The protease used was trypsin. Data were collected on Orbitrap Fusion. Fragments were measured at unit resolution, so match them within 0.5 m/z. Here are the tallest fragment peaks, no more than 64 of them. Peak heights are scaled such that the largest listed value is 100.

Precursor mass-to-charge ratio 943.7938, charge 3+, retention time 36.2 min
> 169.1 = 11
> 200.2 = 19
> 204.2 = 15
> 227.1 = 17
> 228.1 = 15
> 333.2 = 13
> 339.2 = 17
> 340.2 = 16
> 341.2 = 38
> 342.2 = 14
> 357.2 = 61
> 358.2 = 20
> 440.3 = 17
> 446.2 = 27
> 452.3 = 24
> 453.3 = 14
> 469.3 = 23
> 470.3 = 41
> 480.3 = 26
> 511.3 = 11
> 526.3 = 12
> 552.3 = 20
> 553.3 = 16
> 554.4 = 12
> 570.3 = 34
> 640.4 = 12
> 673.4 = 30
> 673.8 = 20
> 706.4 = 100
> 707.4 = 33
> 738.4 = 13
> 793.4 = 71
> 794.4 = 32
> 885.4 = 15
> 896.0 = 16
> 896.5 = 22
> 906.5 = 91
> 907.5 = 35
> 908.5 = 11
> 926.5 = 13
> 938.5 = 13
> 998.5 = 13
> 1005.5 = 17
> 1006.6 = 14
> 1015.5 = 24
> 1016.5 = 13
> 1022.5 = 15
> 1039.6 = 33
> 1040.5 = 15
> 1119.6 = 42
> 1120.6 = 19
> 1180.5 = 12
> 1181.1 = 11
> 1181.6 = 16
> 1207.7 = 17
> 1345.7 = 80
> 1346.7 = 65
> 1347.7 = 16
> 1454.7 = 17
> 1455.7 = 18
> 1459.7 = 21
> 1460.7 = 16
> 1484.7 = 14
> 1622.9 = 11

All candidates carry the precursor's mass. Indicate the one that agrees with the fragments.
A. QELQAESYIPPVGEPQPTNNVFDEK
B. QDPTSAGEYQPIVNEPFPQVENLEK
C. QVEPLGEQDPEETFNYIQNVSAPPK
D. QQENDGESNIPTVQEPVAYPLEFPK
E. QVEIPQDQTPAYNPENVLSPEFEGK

The answer is QVEIPQDQTPAYNPENVLSPEFEGK, option E.

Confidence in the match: high
Interpreted peaks:
a2 200.2
y2 204.2
y3 333.2
b3-H2O 339.2
b3 357.2
b3 13C 358.2
b4-H2O 452.3
b4 470.3
y4 480.3
y12 2+ 673.4
y6 706.4
y6 13C 707.4
y7 793.4
y7 13C 794.4
y16 2+ 896.0
y8 906.5
y8 13C 907.5
b8 938.5
y9 1005.5
b9-NH3 1022.5
b9 1039.6
b9 13C 1040.5
y10 1119.6
y10 13C 1120.6
y21 2+ 1180.5
b11 1207.7
y12 1345.7
y12 13C 1346.7
y13 1459.7
y13 13C 1460.7
b13 1484.7
y14 1622.9